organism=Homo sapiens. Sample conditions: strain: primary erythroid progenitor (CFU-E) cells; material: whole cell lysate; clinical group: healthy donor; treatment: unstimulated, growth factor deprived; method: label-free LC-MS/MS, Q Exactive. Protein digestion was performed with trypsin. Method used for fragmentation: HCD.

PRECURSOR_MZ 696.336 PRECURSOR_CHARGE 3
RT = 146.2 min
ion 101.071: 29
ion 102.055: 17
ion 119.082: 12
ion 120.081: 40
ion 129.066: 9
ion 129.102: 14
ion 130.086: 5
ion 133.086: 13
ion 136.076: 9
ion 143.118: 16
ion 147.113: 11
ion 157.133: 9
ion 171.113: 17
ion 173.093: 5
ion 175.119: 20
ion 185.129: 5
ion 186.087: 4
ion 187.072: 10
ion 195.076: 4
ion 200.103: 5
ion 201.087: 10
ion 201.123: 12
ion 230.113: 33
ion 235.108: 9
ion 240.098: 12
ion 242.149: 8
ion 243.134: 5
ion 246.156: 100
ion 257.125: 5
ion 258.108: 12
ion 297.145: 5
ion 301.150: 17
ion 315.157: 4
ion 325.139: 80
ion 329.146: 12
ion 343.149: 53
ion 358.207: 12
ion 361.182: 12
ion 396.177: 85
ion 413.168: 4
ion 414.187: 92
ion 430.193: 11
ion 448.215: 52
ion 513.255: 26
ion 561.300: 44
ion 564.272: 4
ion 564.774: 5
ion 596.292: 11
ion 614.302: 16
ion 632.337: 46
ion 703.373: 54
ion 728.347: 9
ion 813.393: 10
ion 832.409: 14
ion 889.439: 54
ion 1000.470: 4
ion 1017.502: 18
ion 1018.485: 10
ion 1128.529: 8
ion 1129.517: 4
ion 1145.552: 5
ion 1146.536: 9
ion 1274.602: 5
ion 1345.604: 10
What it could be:
* [Carbamyl]-LEAAVAQSEQQGEAALSDAR (90%)
Theoretical neutral mass: 2085.9927 Da | Stretches of unproven order: L1-S8
Peak assignments:
246.156 y2
703.373 y7
889.439 y9
448.215 y4
632.337 y6
561.300 y5
101.071 imm. Q
175.119 y1
1017.502 y10
102.055 imm. E
832.409 y8
129.102 a1
329.146 int GEAA
361.182 y3
258.108 int GEA
240.098 int GEA-H2O
242.149 int AAV
1128.529 y11-NH3
1145.552 y11
564.774 y11-NH3++
1274.602 y12
564.272 y11-H2O++
1000.470 y10-NH3